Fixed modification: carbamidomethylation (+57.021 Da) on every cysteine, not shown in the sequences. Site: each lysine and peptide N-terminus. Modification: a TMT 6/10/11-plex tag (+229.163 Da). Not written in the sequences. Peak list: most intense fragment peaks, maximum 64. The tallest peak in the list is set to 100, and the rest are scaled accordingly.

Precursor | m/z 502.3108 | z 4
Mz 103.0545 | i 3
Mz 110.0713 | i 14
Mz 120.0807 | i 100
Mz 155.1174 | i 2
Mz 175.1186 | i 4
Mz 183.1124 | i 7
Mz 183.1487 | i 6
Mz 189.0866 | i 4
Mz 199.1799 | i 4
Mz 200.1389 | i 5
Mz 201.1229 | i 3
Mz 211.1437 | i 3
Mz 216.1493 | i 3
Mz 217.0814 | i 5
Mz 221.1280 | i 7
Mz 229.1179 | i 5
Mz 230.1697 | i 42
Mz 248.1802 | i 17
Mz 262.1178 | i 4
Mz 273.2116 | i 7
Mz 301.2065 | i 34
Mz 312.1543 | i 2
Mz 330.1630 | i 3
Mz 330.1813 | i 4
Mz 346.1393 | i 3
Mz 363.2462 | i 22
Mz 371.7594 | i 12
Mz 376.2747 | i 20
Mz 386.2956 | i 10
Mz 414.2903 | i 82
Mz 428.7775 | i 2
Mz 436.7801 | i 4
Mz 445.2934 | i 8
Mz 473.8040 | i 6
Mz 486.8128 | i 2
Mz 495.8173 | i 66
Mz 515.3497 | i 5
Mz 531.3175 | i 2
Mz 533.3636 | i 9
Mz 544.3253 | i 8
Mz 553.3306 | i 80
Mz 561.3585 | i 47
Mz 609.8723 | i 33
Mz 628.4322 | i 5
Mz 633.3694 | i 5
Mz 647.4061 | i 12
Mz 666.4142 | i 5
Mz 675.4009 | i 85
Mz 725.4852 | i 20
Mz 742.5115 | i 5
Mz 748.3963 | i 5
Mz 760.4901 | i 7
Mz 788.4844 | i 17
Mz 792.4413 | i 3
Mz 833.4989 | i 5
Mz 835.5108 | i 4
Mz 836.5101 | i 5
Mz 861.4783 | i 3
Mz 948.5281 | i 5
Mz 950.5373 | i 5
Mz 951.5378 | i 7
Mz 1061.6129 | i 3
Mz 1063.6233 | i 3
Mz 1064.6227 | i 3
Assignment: ALFNLIDTFPLRK
Conf.: very high
PTMs: only the fixed ones
Calculated monoisotopic mass: 2005.2130 Da
Protein: Sushi-repeat-containing protein SRPX (Srpx, Q9R0M3)
Position in protein: 437-449
Species: Mus musculus
Peptide ends: one end was not made by the enzyme
Stretches of unproven order: P10-R12
Assigned peaks:
376.2747 → y1
742.5115 → y4
371.7594 → y4++
445.2934 → y5++
495.8173 → y6++
553.3306 → y7++
609.8723 → y8++
666.4142 → y9++
301.2065 → b1
414.2903 → b2
561.3585 → b3
675.4009 → b4
788.4844 → b5
515.3497 → y2-NH3
628.4322 → y3-NH3
725.4852 → y4-NH3
363.2462 → y4-NH3++
436.7801 → y5-NH3++
486.8128 → y6-H2O++
544.3253 → y7-H2O++
273.2116 → a1
386.2956 → a2
533.3636 → a3
647.4061 → a4
760.4901 → a5
183.1487 → int. PL-CO
189.0866 → int. DT-CO
201.1229 → int. ID-CO
211.1437 → int. PL
217.0814 → int. DT
229.1179 → int. ID
262.1178 → int. FN
312.1543 → int. IDT-H2O
330.1630 → int. IDT
120.0807 → imm F
230.1697 → cleaved tag

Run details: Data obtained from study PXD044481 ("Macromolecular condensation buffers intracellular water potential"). Source species: Mus musculus. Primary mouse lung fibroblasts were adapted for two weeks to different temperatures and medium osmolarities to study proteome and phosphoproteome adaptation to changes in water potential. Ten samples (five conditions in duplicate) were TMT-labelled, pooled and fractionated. Digestion enzyme: trypsin. The instrument in this experiment was Q Exactive; ions were fragmented by HCD.